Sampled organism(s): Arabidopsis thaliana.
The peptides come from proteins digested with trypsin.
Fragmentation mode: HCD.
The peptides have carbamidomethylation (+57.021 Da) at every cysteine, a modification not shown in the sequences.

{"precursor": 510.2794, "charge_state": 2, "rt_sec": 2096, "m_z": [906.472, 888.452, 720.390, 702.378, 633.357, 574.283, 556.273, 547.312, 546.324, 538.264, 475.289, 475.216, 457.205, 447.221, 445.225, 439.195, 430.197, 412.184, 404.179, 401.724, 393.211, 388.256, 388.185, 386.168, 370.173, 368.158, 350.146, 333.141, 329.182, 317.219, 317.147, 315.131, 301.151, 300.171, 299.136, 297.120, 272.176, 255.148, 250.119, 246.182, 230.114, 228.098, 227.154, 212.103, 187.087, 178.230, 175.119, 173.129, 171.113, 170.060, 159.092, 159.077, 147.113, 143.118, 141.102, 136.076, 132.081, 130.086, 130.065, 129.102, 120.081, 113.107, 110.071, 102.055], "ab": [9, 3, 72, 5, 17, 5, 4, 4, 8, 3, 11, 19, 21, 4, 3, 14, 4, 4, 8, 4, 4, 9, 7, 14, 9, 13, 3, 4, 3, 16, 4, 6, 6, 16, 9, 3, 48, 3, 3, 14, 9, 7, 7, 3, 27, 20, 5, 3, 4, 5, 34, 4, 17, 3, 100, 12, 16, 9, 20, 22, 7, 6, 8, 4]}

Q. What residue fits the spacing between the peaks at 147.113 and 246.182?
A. Here the gap is 99.069, a match for valine (V) with its residue mass of 99.068.

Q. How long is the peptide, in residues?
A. Residues: 10.

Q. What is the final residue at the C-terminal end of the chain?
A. Lysine, written K.

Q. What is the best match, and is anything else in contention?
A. {"LWSSASAAVK": 0.99}

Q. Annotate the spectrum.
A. y(1)-H2O = 129.102, y(1)-NH3 = 130.086, y(1) = 147.113, immonium W = 159.092, internal-ASA-H2O = 212.103, internal-ASA = 230.114, y(2) = 246.182, a(2) = 272.176, b(2) = 300.171, internal-ASAA = 301.151, internal-SASA = 317.147, y(3) = 317.219, internal-SAAV = 329.182, internal-SSAS = 333.141, y(4) = 388.256, y(9)-NH3++ = 445.225, y(5) = 475.289, y(6) = 546.324, y(7) = 633.357, y(8)-H2O = 702.378, y(8) = 720.390, y(9)-H2O = 888.452, y(9) = 906.472

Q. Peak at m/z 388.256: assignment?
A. The peak at m/z 388.256 is the ion y(4), which here means the last 4 residues (AAVK), charge 1+.

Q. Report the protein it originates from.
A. Serine/threonine-protein kinase TOUSLED (TOUSLED, Q39238), residues 55 to 64; number of other genes with the same peptide: 1.

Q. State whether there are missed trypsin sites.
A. Zero missed sites.

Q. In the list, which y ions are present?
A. y1, y2, y3, y4, y5, y6, y7, y8 and y9.